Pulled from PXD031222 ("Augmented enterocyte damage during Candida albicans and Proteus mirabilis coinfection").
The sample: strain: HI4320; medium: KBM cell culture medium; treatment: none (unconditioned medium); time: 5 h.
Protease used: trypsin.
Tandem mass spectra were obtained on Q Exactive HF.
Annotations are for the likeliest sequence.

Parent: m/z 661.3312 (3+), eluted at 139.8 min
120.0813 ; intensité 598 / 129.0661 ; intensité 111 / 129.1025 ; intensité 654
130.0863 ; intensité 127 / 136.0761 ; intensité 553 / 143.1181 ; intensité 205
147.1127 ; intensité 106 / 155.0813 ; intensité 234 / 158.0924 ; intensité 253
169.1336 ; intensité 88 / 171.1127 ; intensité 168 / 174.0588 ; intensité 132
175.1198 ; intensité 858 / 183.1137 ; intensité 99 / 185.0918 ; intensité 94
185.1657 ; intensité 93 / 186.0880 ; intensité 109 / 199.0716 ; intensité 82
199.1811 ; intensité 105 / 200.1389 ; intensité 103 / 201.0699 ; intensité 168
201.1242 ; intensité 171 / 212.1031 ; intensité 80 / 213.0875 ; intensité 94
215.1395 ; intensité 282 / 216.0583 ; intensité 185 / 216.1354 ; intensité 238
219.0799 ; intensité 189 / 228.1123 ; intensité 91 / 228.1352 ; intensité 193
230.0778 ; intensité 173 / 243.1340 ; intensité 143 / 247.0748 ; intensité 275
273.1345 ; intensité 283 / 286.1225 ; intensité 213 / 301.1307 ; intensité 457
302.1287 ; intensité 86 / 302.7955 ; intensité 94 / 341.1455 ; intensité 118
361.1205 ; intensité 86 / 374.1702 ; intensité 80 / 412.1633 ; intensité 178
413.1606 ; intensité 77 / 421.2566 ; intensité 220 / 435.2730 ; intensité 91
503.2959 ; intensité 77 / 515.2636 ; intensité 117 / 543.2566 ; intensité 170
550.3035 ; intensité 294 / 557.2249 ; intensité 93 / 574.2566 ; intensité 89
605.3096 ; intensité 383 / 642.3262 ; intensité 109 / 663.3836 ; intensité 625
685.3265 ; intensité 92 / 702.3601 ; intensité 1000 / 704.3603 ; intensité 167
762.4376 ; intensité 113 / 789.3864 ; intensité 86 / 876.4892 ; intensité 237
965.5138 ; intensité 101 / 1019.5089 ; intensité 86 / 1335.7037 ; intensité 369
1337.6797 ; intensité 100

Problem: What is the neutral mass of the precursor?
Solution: 1980.972 Da, from (m/z − 1.00728) × 3.

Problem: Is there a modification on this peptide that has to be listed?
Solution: Negative.

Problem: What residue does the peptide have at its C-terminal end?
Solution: Arginine [R].

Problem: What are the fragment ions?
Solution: 120.0813 Imm-F | 158.0924 y1-NH3 | 175.1198 y1 | 219.0799 a2 | 247.0748 b2 | 361.1205 b3 | 421.2566 y3 | 550.3035 y4 | 663.3836 y5 | 762.4376 y6 | 876.4892 y7 | 1335.7037 y11

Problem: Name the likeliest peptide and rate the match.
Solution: MDNASKPSFQNVLEFVR
Match probability: 0.99
Likely interfering peptide: HYEIVFMVHPDQSEQVPGMIER [z=4] - 301.1307 b2 | 543.2566 b4 | 605.3096 y5 | 642.3262 b5 | 702.3601 y6 | 1019.5089 b8